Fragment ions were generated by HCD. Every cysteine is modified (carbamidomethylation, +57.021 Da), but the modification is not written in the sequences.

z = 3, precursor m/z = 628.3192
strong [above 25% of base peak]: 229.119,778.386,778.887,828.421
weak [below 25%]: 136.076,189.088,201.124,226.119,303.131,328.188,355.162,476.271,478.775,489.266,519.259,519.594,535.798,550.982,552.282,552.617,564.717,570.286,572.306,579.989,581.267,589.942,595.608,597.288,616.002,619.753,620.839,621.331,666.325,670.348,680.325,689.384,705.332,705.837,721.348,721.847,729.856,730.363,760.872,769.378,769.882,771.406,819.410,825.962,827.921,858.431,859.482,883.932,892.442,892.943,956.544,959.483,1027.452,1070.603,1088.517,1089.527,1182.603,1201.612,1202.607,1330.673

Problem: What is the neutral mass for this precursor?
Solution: 1881.936 Da [(m/z − 1.00728) × 3].

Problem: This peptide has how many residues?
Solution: A total of 17 residues.

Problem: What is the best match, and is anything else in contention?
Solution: VEVPQELETSTGHSLEK (99%)

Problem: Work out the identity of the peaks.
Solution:
mz,ion
778.887,y14++ iso1
778.386,y14++
229.119,b2
828.421,y15++ iso1
827.921,y15++
201.124,a2
519.594,y14+++ iso1
519.259,y14+++
552.617,y15+++ iso1
328.188,b3
552.282,y15+++
892.943,y16++ iso1
769.882,y14-NH3++
892.442,y16++
959.483,y9
769.378,y14-H2O++
226.119,int PQ
730.363,y13++ iso1
355.162,int PQE
729.856,y13++
819.410,y15-NH3++
1330.673,y12
1089.527,y10 iso1
883.932,y16-NH3++
771.406,y7
1088.517,y10
721.847,y13-NH3++ iso1
858.431,y8
721.348,y13-NH3++
476.271,y4
1202.607,y11 iso1
597.288,int PQELE
670.348,y6
1201.612,y11
189.088,int TS